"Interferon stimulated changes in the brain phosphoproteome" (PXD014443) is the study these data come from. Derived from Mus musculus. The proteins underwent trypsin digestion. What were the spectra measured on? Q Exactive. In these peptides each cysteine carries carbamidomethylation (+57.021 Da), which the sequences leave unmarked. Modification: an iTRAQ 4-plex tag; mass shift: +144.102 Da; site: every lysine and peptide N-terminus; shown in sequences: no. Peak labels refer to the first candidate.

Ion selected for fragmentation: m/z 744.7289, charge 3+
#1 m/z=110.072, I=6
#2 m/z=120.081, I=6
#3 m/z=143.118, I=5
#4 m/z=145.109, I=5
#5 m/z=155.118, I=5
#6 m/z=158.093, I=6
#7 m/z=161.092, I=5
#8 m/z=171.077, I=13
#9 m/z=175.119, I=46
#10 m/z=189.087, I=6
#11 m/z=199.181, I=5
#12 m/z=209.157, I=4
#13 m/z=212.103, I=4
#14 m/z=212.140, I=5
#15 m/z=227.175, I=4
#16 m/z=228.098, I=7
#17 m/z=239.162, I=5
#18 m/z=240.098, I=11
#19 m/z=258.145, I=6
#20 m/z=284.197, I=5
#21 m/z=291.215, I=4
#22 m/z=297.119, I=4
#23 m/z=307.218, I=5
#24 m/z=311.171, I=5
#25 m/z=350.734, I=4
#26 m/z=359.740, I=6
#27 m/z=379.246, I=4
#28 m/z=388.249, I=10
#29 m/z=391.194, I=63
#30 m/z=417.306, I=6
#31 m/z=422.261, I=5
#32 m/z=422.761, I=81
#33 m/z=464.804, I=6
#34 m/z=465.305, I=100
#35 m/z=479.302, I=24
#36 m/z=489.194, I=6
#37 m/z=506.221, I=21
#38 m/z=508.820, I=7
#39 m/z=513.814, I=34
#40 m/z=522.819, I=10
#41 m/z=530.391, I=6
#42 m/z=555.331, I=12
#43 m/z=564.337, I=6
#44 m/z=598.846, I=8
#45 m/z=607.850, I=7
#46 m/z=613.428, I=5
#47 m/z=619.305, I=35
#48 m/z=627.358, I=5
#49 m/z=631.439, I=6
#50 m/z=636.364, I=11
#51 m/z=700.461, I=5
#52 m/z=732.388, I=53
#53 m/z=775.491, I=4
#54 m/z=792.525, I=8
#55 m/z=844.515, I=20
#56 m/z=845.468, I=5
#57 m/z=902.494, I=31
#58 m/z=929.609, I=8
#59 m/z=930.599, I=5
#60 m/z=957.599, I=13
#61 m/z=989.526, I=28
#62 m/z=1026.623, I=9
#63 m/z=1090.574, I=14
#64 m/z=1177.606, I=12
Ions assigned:
* 175.119 = y1
* 391.194 = y3
* 506.221 = y4
* 619.305 = y5
* 732.388 = y6
* 845.468 = y7
* 902.494 = y8
* 989.526 = y9
* 1090.574 = y10
* 1177.606 = y11
* 417.306 = b1
* 209.157 = b1++
* 530.391 = b2
* 631.439 = b3
* 359.740 = b4++
* 775.491 = b5
* 388.249 = b5++
* 158.093 = y1-NH3
* 489.194 = y4-NH3
* 613.428 = b3-H2O
* 307.218 = b3-H2O++
* 700.461 = b4-H2O
* 350.734 = b4-H2O++
* 379.246 = b5-H2O++
* 844.515 = b6-H3PO4
* 422.761 = b6-H3PO4++
* 957.599 = b7-H3PO4
* 479.302 = b7-H3PO4++
* 522.819 = b8-H3PO4++
* 161.092 = internal TS-CO
* 171.077 = internal TS-H2O
* 189.087 = internal TS
* 199.181 = internal IL-CO
* 227.175 = internal IL
* 258.145 = internal SGI
* 284.197 = internal GIL
* 145.109 = tag ion
Plausible peptides:
1. KLTSGS(+79.97)LSTSGILLDSER, probability 90%
2. KLTS(+79.97)GSLSTSGILLDSER, probability 5%
Too few site-determining ions to place the modification firmly.
Modified residues: phosphorylation on S6; Mass error: -0.2 ppm; Explained intensity: 66%; Backbone bonds with an ion: 15 of 17; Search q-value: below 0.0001; From protein: DENN domain-containing protein 5A (Dennd5a, Q6PAL8); Position in protein: 831-848; Taxon: Mus musculus; Observed mass: 2231.165 Da; Order taken from the database: S6-L7, S16-E17